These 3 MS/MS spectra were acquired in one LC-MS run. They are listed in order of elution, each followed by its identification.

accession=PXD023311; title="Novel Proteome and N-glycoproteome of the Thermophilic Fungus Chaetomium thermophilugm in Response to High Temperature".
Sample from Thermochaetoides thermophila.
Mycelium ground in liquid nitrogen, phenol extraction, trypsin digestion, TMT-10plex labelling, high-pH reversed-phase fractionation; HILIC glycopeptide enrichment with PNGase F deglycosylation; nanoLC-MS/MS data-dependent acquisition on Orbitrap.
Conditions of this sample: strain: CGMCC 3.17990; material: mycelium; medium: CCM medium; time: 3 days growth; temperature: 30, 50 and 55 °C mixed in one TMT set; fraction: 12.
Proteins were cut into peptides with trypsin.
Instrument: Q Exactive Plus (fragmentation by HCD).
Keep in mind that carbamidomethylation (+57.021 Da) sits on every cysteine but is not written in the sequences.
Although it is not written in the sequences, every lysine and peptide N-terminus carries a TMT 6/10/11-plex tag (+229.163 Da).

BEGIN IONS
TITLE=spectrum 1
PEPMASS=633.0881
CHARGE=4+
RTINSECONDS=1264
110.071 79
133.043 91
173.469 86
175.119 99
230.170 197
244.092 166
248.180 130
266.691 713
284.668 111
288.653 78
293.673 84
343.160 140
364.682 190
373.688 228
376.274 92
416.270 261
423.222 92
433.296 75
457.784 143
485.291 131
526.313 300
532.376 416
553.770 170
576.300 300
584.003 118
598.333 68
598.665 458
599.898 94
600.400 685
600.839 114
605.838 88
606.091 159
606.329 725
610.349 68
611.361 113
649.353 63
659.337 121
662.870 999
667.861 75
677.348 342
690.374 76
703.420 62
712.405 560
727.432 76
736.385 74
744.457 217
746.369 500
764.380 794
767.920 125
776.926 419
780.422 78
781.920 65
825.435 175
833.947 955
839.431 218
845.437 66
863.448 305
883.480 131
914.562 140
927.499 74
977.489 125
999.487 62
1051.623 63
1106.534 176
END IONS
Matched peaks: 175.119 y1 +R | 532.376 y2 +K | 266.691 y2(2+) | 744.457 y4 +PD | 914.562 y6 +GI | 457.784 y6(2+) | 1051.623 y7 +H | 526.313 y7(2+) | 606.329 y8(2+) +C | 662.870 y9(2+) +I | 712.405 y10(2+) +V | 776.926 y11(2+) +E | 833.947 y12(2+) +N | 883.480 y13(2+) +V | 416.270 b2 +SV | 576.300 b3 +C | 677.348 b4 +T | 764.380 b5 +S | 863.448 b6 +V | 977.489 b7 +N | 1106.534 b8 +E | 999.487 b16(2+) | 727.432 y4-NH3 | 767.920 y11-H2O(2+) | 825.435 y12-NH3(2+) | 659.337 b4-H2O | 746.369 b5-H2O | 845.437 b6-H2O | 649.353 a4 | 736.385 a5 | 244.092 int NE | 343.160 int VNE | 110.071 imm(H) | 133.043 imm(C(cam)) | 230.170 whole tag
Rank 1: SVCTSVNEVICHGIPDKR
How sure: 99%
Also possible: none found

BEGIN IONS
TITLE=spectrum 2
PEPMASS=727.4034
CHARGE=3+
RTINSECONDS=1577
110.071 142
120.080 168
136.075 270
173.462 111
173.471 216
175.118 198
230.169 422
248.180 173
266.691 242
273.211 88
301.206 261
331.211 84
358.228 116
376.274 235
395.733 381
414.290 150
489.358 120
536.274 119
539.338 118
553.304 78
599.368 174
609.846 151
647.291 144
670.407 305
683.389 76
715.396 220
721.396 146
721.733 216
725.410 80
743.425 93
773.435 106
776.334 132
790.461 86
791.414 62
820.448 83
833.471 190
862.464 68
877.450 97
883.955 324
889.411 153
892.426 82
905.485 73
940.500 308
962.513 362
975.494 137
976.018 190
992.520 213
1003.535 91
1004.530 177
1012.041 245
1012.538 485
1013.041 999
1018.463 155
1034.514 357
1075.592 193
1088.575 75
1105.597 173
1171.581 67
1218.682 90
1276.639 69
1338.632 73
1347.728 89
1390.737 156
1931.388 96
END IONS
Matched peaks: 175.118 y1 +R | 266.691 y2(2+) +K | 331.211 y3(2+) +E | 790.461 y4 +E | 395.733 y4(2+) | 905.485 y5 +D | 992.520 y6 +S | 1105.597 y7 +L | 553.304 y7(2+) | 1218.682 y8 +I | 609.846 y8(2+) | 1347.728 y9 +E | 791.414 y11(2+) +AY | 883.955 y13(2+) +GQ | 940.500 y14(2+) +I | 301.206 b1 +A | 414.290 b2 +I | 599.368 b4 +GQ | 670.407 b5 +A | 833.471 b6 +Y | 962.513 b7 +E | 1075.592 b8 +I | 1390.737 b11 +LSD | 1003.535 b14(2+) +EEK | 773.435 y4-NH3 | 975.494 y6-NH3 | 1088.575 y7-NH3 | 273.211 a1 | 721.396 precursor-H2O(3+) | 721.733 precursor-NH3(3+) | 136.075 imm(Y) | 230.169 whole tag
Rank 1: AIGQAYEILSDEEKR
How sure: 99%
Also possible: none found

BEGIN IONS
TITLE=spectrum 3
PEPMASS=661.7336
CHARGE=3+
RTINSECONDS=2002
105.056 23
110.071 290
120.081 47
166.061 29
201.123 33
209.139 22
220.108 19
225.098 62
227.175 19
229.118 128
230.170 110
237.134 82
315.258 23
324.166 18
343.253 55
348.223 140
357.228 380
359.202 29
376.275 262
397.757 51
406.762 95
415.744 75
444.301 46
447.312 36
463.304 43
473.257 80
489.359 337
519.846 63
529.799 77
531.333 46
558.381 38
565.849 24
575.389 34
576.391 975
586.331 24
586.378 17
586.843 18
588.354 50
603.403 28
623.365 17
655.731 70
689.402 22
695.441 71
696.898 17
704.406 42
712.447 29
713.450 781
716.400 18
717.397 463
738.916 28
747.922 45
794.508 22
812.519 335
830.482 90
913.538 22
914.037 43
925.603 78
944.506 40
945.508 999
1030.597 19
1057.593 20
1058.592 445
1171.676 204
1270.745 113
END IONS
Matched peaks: 376.275 y1 +K | 489.359 y2 +L | 576.391 y3 +S | 713.450 y4 +H | 357.228 y4(2+) | 812.519 y5 +V | 406.762 y5(2+) | 925.603 y6 +I | 463.304 y6(2+) | 519.846 y7(2+) +I | 343.253 b1 +L | 444.301 b2 +T | 531.333 b3 +S | 588.354 b4 +G | 717.397 b5 +E | 830.482 b6 +I | 945.508 b7 +D | 1058.592 b8 +I | 1171.676 b9 +I | 1270.745 b10 +V | 704.406 b11(2+) +H | 747.922 b12(2+) +S | 558.381 y3-H2O | 695.441 y4-H2O | 348.223 y4-H2O(2+) | 794.508 y5-H2O | 397.757 y5-H2O(2+) | 738.916 b12-H2O(2+) | 315.258 a1 | 689.402 a5 | 1030.597 a8 | 655.731 precursor-H2O(3+) | 201.123 int SL | 209.139 int VH-CO | 225.098 int HS | 227.175 int II | 229.118 int ID | 237.134 int VH | 324.166 int VHS | 110.071 imm(H) | 230.170 whole tag
Rank 1: LTSGEIDIIVHSLK
How sure: 99%
Also possible: none found